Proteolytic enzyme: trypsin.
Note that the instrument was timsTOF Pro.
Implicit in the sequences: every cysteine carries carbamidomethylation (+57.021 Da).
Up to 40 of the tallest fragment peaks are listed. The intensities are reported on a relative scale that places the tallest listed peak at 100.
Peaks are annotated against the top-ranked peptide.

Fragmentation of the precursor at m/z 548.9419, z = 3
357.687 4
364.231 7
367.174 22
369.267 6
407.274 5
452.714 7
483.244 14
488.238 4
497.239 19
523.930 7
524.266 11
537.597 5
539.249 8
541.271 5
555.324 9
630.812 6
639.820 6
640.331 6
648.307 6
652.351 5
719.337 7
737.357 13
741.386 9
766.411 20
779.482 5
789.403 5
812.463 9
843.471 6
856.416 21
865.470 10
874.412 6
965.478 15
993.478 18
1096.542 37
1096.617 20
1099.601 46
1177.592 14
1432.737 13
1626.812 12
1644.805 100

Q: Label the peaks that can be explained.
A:
- 367.174: y4
- 369.267: b3
- 452.714: y9^2
- 488.238: b9-H2O^2
- 497.239: b9^2
- 539.249: y6
- 555.324: b5
- 630.812: b12-H2O^2
- 639.820: b12^2
- 652.351: y7
- 741.386: b7
- 789.403: y8
- 856.416: b8
- 965.478: a9
- 993.478: b9
- 1177.592: b11
- 1432.737: b14
- 1644.805: precursor

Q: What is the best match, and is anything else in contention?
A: {"RLVADADDHLATPGHG": 0.99}

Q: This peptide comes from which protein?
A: Uncharacterized protein (CCNA_00887, A0A0H3C818), residues 139 to 154.

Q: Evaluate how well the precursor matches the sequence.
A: Calculation gives m/z 548.9411, hence an error of +1.4 ppm.

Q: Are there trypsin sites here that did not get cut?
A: 1 skipped, after R1.